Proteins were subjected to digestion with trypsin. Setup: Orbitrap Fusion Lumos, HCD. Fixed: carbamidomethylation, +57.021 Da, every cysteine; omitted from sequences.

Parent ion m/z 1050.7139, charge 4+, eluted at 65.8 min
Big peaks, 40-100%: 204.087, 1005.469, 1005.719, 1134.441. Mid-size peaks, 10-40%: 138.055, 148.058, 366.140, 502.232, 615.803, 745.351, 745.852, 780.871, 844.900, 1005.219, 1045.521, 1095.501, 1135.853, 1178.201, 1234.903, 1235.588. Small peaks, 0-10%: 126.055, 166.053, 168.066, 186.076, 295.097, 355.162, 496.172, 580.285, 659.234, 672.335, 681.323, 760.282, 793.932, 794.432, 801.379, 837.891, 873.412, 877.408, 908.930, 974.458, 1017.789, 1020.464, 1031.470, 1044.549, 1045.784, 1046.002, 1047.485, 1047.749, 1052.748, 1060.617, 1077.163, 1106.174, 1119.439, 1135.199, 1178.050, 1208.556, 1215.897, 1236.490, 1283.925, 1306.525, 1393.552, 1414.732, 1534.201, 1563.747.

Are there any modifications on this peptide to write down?
Yes, modified as follows: oxidation on M39.

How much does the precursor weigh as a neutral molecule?
Applying (m/z − 1.00728) × 4 yields 4198.826 Da.

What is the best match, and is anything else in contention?
NPHVQQAAQNAAMGAAQGAMNQPQTQYSATPNYTYSNEM(+15.99) (confidence 98%)

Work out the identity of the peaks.
166.053 y_1
295.097 y_2
496.172 y_4
659.234 y_5
760.282 y_6
1134.441 y_9
1306.525 y_11
1393.552 y_12
580.285 b_11++
615.803 b_12++
681.323 b_13++
745.351 b_15++
780.871 b_16++
844.900 b_17++
873.412 b_18++
908.930 b_19++
974.458 b_20++
1031.470 b_21++
1095.501 b_22++
745.852 b_15++ isotope

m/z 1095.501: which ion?
The peak at m/z 1095.501 belongs to b_22++, i.e. the first 22 residues (NPHVQQAAQNAAMGAAQGAMNQ), charge 2+.